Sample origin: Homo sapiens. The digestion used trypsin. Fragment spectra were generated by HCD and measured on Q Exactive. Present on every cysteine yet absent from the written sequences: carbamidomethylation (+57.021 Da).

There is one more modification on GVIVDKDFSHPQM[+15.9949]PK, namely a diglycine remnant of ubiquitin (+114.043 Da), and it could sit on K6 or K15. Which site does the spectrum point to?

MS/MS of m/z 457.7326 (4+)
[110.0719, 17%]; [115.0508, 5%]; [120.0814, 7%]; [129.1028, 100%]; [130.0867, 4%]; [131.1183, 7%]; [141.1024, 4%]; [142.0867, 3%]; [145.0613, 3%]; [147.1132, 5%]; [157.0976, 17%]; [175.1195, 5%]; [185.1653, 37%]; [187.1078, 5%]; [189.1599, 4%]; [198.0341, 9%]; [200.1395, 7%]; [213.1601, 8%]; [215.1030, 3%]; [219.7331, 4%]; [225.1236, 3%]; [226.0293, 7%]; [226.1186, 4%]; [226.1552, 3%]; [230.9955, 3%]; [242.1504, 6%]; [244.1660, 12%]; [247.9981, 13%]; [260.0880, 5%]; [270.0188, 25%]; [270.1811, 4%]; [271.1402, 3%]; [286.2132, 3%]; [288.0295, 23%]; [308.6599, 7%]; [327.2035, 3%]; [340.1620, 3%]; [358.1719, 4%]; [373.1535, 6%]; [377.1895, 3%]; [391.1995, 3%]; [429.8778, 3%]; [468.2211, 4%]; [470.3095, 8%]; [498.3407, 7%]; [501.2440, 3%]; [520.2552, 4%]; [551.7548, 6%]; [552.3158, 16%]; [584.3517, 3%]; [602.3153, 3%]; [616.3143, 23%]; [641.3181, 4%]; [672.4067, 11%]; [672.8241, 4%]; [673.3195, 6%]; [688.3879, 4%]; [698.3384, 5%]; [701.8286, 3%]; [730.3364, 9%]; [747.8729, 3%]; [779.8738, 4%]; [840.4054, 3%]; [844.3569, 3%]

y2 at 244.1660, y5++ at 308.6599 and y5 at 616.3143: consistent with K6, not with K15. Modification site K6, peptide GVIVDK[+114.0429]DFSHPQM[+15.9949]PK.

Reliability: confident, 99%
What each peak is: 147.1132 = y1; 244.1660 = y2; 391.1995 = y3; 616.3143 = y5; 308.6599 = y5++; 377.1895 = y6++; 840.4054 = y7; 551.7548 = y9++; 672.8241 = y10++; 730.3364 = y11++; 779.8738 = y12++; 520.2552 = y12+++; 157.0976 = b2; 270.1811 = b3; 130.0867 = y1-NH3; 226.1552 = y2-H2O; 327.2035 = y3-CH4SO; 552.3158 = y5-CH4SO; 698.3384 = y11-CH4SO++; 747.8729 = y12-CH4SO++; 129.1028 = a2; 185.1653 = int VI-CO; 187.1078 = int VD-CO; 213.1601 = int VI; 215.1030 = int VD; 226.1186 = int PQ; 358.1719 = int DK[+114.0429]; 373.1535 = int PQM[+15.9949]; 110.0719 = imm H; 120.0814 = imm F; 673.3195 = y10++ iso1